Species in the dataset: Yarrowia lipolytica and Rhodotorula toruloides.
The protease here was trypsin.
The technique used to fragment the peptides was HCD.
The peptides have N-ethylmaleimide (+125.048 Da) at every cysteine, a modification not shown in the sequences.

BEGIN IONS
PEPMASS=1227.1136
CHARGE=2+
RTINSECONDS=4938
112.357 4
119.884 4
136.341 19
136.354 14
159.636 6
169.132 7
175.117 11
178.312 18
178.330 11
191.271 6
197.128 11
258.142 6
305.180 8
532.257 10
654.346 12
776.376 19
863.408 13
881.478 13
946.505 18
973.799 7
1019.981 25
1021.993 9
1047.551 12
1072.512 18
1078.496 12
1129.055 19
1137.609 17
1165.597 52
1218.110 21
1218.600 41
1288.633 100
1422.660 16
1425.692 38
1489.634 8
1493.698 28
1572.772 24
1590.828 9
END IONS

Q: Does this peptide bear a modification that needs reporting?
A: The answer is no.

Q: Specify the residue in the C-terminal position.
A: Arginine (R).

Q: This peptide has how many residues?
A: Length: 21 residues.

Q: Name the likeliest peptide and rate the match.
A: PVLTQDNLFHPLSQSPFPEMR (almost certain, 99%)

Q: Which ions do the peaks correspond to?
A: 169.13: a2+ | 175.12: y1+ | 197.13: b2+ | 532.26: y4+ | 654.35: b6+ | 776.38: y6+ | 863.41: y7+ | 881.48: b8+ | 1021.99: y17++ | 1072.51: y18++ | 1078.50: y9+ | 1129.06: y19++ | 1137.61: a10+ | 1165.60: b10+ | 1218.11: precursor-H2O++ | 1218.60: precursor-NH3++ | 1288.63: y11+ | 1425.69: y12+ | 1572.77: y13+ | 1590.83: b14+